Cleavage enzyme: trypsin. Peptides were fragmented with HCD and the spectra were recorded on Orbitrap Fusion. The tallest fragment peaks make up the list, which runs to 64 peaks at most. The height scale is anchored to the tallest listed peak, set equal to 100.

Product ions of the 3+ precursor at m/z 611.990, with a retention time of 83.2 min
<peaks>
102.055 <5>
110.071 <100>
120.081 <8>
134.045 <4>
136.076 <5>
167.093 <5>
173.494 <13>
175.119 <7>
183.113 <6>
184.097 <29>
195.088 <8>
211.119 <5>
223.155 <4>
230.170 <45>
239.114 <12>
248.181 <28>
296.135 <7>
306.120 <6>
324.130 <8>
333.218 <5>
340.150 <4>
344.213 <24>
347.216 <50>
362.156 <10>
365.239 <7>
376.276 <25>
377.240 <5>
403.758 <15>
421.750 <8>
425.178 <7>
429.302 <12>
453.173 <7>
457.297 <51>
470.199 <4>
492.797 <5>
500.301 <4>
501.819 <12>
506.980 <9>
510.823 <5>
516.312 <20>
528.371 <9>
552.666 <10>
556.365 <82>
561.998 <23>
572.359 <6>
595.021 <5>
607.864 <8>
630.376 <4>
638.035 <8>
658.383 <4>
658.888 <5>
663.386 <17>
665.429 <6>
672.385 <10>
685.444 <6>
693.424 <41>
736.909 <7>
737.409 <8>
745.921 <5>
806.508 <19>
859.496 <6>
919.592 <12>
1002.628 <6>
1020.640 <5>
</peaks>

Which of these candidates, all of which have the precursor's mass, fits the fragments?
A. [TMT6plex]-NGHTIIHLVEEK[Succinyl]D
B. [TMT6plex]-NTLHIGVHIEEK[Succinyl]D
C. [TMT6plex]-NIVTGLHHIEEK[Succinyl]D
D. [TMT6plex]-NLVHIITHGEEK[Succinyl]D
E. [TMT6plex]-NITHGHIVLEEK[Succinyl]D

Answer: D
Match counts for b and y ions: 6 for A, 6 for B, 8 for C, 15 for D and 7 for E.

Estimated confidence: 90%
Peak assignments:
- 102.055: imm E
- 110.071: imm H
- 134.045: y(1)+
- 167.093: int(HG-CO)
- 195.088: int(HG)
- 211.119: int(TH-CO)
- 230.170: whole tag
- 239.114: int(TH)
- 296.135: int(THG)
- 306.120: int(HGE-H2O)
- 324.130: int(HGE)
- 344.213: b(1)+
- 347.216: b(4)++
- 362.156: y(2)+
- 403.758: b(5)++
- 425.178: int(THGE)
- 429.302: a(2)+
- 453.173: int(HGEE)
- 457.297: b(2)+
- 501.819: b(7)-H2O++
- 510.823: b(7)++
- 528.371: a(3)+
- 556.365: b(3)+
- 607.864: b(9)++
- 663.386: b(10)-H2O++
- 665.429: a(4)+
- 672.385: b(10)++
- 693.424: b(4)+
- 736.909: b(11)++
- 737.409: b(11)++ isotope
- 806.508: b(5)+
- 919.592: b(6)+
- 1002.628: b(7)-H2O+
- 1020.640: b(7)+